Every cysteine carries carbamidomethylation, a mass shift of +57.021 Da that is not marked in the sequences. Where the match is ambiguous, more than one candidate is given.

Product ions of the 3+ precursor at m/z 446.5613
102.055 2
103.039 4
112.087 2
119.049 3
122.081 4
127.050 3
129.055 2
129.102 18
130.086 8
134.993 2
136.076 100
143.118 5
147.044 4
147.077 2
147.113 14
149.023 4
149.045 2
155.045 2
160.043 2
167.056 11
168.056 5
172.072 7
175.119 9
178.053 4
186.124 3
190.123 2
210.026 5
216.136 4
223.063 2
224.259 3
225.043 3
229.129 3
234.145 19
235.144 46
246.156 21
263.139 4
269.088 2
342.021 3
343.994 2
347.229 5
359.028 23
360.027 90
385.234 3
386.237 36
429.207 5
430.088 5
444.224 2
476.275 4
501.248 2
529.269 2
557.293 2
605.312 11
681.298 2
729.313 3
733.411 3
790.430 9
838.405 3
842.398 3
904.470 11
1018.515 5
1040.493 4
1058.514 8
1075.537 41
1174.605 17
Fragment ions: 136.076 imm. Y, 235.144 a(2)+, 1075.537 y(10)+, 234.145 y(2)+, 129.102 y(1)-H2O+, 1174.605 y(11)+, 147.113 y(1)+, 605.312 y(5)+, 904.470 y(8)+, 790.430 y(7)+, 1058.514 y(10)-NH3+, 130.086 y(1)-NH3+, 172.072 internal GN, 347.229 y(3)+, 1018.515 y(9)+, 429.207 internal NGKE, 216.136 y(2)-H2O+, 263.139 b(2)+, 476.275 y(4)+, 186.124 internal GK, 733.411 y(6)+, 102.055 imm. E, 444.224 y(8)-NH3++, 501.248 y(9)-NH3++, 529.269 y(10)-H2O++
Best match: YVGNNGKEEISK, probability 0.99
Share of listed intensity explained: 55%; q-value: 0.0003; Organism: Saccharomyces cerevisiae; Observed mass: 1336.662 Da

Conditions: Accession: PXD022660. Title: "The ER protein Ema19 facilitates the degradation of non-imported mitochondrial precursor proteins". The study covers Chlamydomonas reinhardtii and Saccharomyces cerevisiae. Conditions of this sample: material: cell lysate; medium: full medium with 2% glucose; extract: GFP-Trap co-immunoprecipitation, on-bead tryptic digest. The peptides result from digestion with trypsin. Source instrument: Q Exactive HF. Where isotope peaks gave a fragment's charge, it was converted to its singly charged m/z.